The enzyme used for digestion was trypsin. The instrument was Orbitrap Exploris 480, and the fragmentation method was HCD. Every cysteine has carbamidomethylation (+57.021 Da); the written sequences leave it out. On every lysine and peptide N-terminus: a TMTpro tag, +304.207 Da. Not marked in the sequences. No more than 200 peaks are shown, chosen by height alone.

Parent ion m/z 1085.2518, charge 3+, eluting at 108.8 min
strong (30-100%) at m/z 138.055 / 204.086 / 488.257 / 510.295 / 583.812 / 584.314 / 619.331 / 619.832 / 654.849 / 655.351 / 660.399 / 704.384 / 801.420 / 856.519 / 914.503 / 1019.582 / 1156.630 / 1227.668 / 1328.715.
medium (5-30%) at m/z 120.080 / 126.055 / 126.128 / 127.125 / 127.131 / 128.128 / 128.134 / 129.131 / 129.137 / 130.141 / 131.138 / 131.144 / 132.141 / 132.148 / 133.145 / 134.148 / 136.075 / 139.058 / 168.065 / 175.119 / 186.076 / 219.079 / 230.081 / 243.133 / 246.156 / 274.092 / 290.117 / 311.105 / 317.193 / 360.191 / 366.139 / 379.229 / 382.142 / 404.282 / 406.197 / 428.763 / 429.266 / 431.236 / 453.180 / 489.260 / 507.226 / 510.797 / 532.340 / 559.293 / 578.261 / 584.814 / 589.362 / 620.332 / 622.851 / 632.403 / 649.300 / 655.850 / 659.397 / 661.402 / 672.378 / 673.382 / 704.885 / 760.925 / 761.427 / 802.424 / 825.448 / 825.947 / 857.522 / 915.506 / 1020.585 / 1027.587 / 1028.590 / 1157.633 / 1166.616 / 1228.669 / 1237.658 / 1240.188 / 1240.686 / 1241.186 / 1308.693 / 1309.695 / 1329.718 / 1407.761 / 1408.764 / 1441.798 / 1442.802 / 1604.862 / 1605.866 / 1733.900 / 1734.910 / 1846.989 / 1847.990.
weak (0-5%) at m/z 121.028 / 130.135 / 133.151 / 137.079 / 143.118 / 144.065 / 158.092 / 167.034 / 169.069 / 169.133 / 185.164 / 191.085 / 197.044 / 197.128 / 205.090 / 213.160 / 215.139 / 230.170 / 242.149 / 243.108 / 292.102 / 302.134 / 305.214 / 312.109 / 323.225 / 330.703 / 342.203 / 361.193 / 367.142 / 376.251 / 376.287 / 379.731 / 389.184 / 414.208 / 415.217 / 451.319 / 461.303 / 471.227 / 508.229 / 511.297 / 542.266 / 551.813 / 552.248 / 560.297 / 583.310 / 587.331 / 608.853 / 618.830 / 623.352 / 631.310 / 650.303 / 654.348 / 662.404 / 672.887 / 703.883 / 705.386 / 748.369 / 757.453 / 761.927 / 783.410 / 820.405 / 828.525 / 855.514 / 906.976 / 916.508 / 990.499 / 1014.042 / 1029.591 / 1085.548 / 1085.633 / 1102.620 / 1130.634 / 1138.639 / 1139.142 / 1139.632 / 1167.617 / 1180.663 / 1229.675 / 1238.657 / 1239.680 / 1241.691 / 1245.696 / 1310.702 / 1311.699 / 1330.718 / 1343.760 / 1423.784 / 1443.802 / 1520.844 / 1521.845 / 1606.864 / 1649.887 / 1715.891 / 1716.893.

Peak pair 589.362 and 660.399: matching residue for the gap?
The spacing comes out at 71.037. That corresponds to alanine (A), residue mass 71.037.

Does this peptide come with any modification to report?
Yes. Modification entry: oxidation on M9.

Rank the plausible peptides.
- VGAGAPVYM(ox)AAVLEYLTAEILELAGNAAR | 0.99

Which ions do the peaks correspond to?
660.40 b5, 856.52 b7, 1328.72 y13, 488.26 y5, 801.42 y8, 914.50 y9, 1227.67 y12, 1019.58 b8, 1156.63 y11, 559.29 y6, 672.38 y7, 136.08 imm. Y, 1329.72 y13 isotope, 1027.59 y10, 857.52 b7 isotope, 1441.80 y14, 175.12 y1, 1604.86 y15, 661.40 b5 isotope, 1157.63 y11 isotope, 1407.76 b12, 507.23 int. PVYM(ox), 1308.69 b11, 1228.67 y12 isotope, 915.51 y9 isotope, 1442.80 y14 isotope, 311.11 int. YM(ox), 1020.59 b8 isotope, 382.14 int. YM(ox)A, 1237.66 b10, 1605.87 y15 isotope, 1733.90 y16, 404.28 b1, 578.26 int. PVYM(ox)A, 130.14 tag reporter, 1166.62 b9, 219.08 int. M(ox)A, 1408.76 b12 isotope, 802.42 y8 isotope, 243.13 int. LE, 649.30 int. PVYM(ox)AA, 128.13 tag reporter, 589.36 b4, 127.13 tag reporter, 129.13 tag reporter, 431.24 y4, 1846.99 y17, 1309.70 b11 isotope, 1734.91 y16 isotope, 131.14 tag reporter, 1028.59 y10 isotope, 134.15 tag reporter, 131.14 tag reporter, 132.15 tag reporter, 129.14 tag reporter, 246.16 y2, 360.19 int. PVY, 126.13 tag reporter, 127.13 tag reporter, 1847.99 y17 isotope, 290.12 int. M(ox)AA, 317.19 y3, 453.18 int. YM(ox)AA, 532.34 b3, 133.15 tag reporter, 489.26 y5 isotope, 673.38 y7 isotope, 128.13 tag reporter, 632.40 a5, 132.14 tag reporter, 406.20 int. LEY, 1520.84 b13, 828.53 a7, 305.21 tag ion, 130.14 tag reporter, 1167.62 b9 isotope, 1310.70 b11 2nd isotope, 197.13 int. PV, 169.13 int. PV-CO, 560.30 y6 isotope, 342.20 int. VLE, 1649.89 b14, 213.16 int. VL, 191.09 int. M(ox)A-CO, 133.15 tag reporter, 302.13 int. TAE, 461.30 b2, 1229.68 y12 2nd isotope, 1330.72 y13 2nd isotope, 650.30 int. PVYM(ox)AA isotope, 215.14 int. LT, 1443.80 y14 2nd isotope, 1238.66 b10 isotope, 1521.85 b13 isotope, 508.23 int. PVYM(ox) isotope, 1311.70 b11 3rd isotope, 185.16 int. VL-CO, 389.18 int. M(ox)AAV, 1343.76 b12-CH4SO, 1606.86 y15 2nd isotope, 471.23 y5-NH3, 1423.78 y14-H2O, 361.19 int. PVY isotope, 1102.62 b9-CH4SO, 242.15 int. AAV, 243.11 int. AGN, 1029.59 y10 2nd isotope, 916.51 y9 2nd isotope, 414.21 y4-NH3, 783.41 y8-H2O, 1716.89 y16-H2O isotope, 158.09 y1-NH3, 1715.89 y16-H2O, 376.29 a1, 415.22 int. LTAE, 542.27 y6-NH3, 662.40 b5 2nd isotope, 757.45 b6, 312.11 int. YM(ox) isotope, 137.08 imm. Y isotope